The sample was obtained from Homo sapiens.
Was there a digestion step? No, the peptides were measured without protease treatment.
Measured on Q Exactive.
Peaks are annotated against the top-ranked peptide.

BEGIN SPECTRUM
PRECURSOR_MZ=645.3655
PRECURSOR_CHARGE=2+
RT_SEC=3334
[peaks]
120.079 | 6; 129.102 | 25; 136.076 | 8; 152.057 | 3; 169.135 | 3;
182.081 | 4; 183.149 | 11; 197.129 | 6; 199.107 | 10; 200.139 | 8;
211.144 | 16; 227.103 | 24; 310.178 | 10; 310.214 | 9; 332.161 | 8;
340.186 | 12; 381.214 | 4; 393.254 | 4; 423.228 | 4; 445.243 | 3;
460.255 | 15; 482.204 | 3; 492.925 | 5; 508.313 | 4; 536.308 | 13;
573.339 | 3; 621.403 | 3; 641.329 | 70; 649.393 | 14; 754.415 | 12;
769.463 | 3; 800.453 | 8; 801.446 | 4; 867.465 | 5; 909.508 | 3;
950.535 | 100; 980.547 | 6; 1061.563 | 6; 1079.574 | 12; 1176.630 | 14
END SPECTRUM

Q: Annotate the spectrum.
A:
  182.081 y1
  310.178 y2
  381.214 y3
  641.329 y5
  754.415 y6
  950.535 y8
  1079.574 y9
  1176.630 y10
  211.144 b2
  340.186 b3
  536.308 b5
  649.393 b6
  909.508 b8
  980.547 b9
  1061.563 y9-H2O
  183.149 a2
  508.313 a5
  169.135 internal-PV-CO
  197.129 internal-PV
  199.107 internal-PE-CO
  200.139 internal-AK
  227.103 internal-PE
  310.214 internal-PVI
  332.161 internal-PYA
  423.228 internal-PEPV
  445.243 internal-IPYA
  460.255 internal-PYAK
  136.076 immonium Y

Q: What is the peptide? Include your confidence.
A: LPEPVIPYAKY (0.99)